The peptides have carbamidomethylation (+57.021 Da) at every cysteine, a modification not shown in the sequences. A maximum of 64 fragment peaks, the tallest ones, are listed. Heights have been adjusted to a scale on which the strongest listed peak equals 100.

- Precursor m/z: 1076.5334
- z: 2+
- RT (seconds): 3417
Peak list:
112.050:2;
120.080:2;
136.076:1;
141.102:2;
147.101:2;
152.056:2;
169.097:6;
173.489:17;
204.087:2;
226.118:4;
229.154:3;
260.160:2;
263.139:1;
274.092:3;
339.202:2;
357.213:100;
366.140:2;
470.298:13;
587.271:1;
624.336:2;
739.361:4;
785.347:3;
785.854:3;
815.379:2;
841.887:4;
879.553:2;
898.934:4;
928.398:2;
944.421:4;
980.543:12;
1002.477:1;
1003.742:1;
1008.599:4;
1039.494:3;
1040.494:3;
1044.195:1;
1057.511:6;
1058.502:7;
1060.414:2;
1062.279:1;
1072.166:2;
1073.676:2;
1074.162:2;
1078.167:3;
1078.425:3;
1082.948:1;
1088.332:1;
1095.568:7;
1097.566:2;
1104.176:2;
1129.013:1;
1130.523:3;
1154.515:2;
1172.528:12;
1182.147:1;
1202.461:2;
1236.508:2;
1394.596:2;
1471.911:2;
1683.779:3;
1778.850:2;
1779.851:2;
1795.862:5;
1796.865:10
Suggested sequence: TLENELDELDPDNALLPAGL
Certainty: 90%
Mods: none; Formula: C93H150N22O36; Protein match: Tropomodulin-1 (TMOD1, P28289); Location: 29-48; Taxon: Homo sapiens; Specificity: one end was not made by the enzyme
Interpreted peaks: 141.102 = int PA-CO, 169.097 = int PA, 226.118 = int PAG, 260.160 = y3, 339.202 = y4-H2O, 357.213 = y4, 470.298 = y5, 587.271 = b5, 624.336 = int PDNALL, 815.379 = b7, 944.421 = b8, 980.543 = y10, 1039.494 = b9-H2O, 1040.494 = b9-H2O isotope, 1057.511 = b9, 1095.568 = y11, 1154.515 = b10-H2O, 1172.528 = b10, 1778.850 = b16-NH3, 1779.851 = b16-NH3 isotope, 1795.862 = b16, 1796.865 = b16 isotope

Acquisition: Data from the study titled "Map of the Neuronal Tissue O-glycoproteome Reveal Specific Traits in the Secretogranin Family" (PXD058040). The sample comes from Homo sapiens. Sample details: strain: SH-SY5Y; material: conditioned culture medium (secretome); genotype: wild type; medium: serum-free RPMI. enzyme=trypsin. Fragmentation by HCD; spectra measured on Orbitrap Fusion.